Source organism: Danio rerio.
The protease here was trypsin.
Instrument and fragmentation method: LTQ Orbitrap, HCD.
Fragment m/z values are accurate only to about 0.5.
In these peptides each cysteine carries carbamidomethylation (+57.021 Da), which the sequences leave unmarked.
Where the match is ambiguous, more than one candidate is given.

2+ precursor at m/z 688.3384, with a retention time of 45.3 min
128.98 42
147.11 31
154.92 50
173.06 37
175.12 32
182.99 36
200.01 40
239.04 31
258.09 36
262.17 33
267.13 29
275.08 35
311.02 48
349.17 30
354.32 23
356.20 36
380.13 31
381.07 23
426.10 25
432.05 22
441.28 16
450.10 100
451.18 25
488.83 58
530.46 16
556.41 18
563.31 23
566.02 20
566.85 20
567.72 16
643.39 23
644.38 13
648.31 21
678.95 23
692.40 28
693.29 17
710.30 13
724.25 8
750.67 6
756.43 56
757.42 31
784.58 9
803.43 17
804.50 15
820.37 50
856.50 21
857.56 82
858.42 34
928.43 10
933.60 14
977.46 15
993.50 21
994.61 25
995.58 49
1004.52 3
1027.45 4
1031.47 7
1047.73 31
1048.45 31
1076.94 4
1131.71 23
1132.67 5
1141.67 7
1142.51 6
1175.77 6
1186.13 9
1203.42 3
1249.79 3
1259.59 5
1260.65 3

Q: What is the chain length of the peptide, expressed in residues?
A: The peptide is 12 residues long.

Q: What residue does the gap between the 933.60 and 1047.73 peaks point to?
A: The two peaks differ by 114.13; this matches asparagine (N), residue mass 114.04.

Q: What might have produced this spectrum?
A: EAQNLQEITSDK, probability 99%

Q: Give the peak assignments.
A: y1 (147.11); y2 (262.17); y3 (349.17); y4 (450.10); y5 (563.31); y6 (692.40); y7 (820.37); y8 (933.60); y9 (1047.73); y10 (1175.77); b5 (556.41); b9 (1027.45); y7-NH3 (803.43); b2-H2O (182.99); b4-NH3 (426.10); a2 (173.06); y4 13C (451.18)